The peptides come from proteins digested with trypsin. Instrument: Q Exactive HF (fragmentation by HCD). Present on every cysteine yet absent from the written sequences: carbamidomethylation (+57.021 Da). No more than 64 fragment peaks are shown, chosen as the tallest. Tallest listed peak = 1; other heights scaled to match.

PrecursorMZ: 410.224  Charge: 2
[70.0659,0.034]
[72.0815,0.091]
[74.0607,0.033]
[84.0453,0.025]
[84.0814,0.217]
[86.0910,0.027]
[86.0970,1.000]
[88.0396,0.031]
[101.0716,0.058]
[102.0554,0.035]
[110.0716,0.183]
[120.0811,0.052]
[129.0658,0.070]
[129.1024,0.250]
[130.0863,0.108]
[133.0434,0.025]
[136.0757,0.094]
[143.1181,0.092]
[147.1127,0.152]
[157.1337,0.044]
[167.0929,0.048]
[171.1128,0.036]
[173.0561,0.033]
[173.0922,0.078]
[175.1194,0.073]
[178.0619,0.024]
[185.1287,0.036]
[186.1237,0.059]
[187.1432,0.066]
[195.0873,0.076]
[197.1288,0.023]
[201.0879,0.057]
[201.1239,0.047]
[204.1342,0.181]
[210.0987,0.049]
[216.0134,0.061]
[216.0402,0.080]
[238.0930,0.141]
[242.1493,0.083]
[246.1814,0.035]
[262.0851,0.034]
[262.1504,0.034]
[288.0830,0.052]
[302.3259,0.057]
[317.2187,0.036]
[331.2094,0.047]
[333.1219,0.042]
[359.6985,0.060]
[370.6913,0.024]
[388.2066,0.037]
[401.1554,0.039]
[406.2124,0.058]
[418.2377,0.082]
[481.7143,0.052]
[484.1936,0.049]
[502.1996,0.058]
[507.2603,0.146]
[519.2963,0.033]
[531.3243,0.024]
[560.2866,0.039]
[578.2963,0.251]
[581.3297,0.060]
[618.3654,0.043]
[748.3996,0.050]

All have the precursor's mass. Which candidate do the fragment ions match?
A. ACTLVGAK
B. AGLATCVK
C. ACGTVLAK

B, i.e. AGLATCVK.

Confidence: confident
Assigned peaks: 147.1127 is y(1), 246.1814 is y(2), 406.2124 is y(3), 507.2603 is y(4), 578.2963 is y(5), 748.3996 is y(7), 129.0658 is b(2), 242.1493 is b(3), 129.1024 is y(1)-H2O, 130.0863 is y(1)-NH3, 560.2866 is y(5)-H2O, 101.0716 is a(2), 143.1181 is GL-CO internal, 157.1337 is LA-CO internal, 171.1128 is GL internal, 173.0922 is AT internal, 185.1287 is LA internal, 262.0851 is TC internal, 333.1219 is ATC internal, 72.0815 is imm V, 74.0607 is imm T, 84.0814 is imm K-NH3, 86.0970 is imm L/I, 133.0434 is imm C(cam)
Further peaks fit a co-eluting peptide: DGDLSGVR (2+), giving 173.0561 is b(2), 175.1194 is y(1), 288.0830 is b(3), 331.2094 is y(3), 418.2377 is y(4), 531.3243 is y(5)